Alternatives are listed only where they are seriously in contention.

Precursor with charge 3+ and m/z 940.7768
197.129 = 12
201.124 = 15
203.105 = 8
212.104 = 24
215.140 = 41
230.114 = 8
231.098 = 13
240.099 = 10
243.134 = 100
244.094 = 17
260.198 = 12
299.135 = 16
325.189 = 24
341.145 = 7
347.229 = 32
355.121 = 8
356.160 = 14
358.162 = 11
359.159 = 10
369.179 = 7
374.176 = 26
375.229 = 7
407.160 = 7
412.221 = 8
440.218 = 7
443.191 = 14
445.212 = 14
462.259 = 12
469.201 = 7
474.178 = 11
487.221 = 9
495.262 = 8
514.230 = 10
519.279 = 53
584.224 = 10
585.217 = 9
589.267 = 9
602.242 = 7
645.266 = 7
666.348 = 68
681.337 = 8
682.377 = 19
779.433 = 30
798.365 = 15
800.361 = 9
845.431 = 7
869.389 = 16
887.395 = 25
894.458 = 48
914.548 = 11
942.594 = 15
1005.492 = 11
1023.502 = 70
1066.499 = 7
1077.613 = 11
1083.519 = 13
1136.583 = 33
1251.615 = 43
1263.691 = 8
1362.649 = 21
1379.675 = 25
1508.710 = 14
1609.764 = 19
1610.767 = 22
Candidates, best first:
#1 IEMASGPNSPVQTEQDIEDIFGDSLK | 99%
Intensity explained: 83%; Cleavages seen: 20 of 25; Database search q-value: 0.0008; Species: Bombyx mori
Fragment ions: [(243.134, "b2"), (1023.502, "y9"), (666.348, "y6"), (519.279, "y5"), (894.458, "y8"), (1251.615, "y11"), (215.140, "a2"), (1136.583, "y10"), (347.229, "y3"), (779.433, "y7"), (374.176, "b3"), (887.395, "b9"), (1379.675, "y12"), (212.104, "int PN"), (325.189, "int PVQ"), (1610.767, "y14 iso1"), (1362.649, "y12-NH3"), (1609.764, "y14"), (244.094, "int QD"), (299.135, "int PNS"), (869.389, "b9-H2O"), (201.124, "int SL"), (445.212, "b4"), (356.160, "int SGPN"), (1508.710, "y13"), (1083.519, "b11"), (231.098, "int TE"), (462.259, "y4"), (197.129, "int PV"), (260.198, "y2"), (1005.492, "y9-H2O"), (358.162, "int DIE"), (514.230, "b5-H2O"), (359.159, "int QTE"), (800.361, "b8"), (589.267, "b6"), (203.105, "int TE-CO"), (681.337, "y12-H2O++"), (412.221, "int SPVQ"), (230.114, "int QT"), (1066.499, "b11-NH3"), (341.145, "int QTE-H2O"), (407.160, "int FGDS")]

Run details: The specimen is from Bombyx mori. Conditions of this sample: material: whole animal; time: egg, freshly laid (white); stage: egg. Digestion of the proteins employed trypsin. Recorded with HCD fragmentation (instrument: Orbitrap Exploris 480).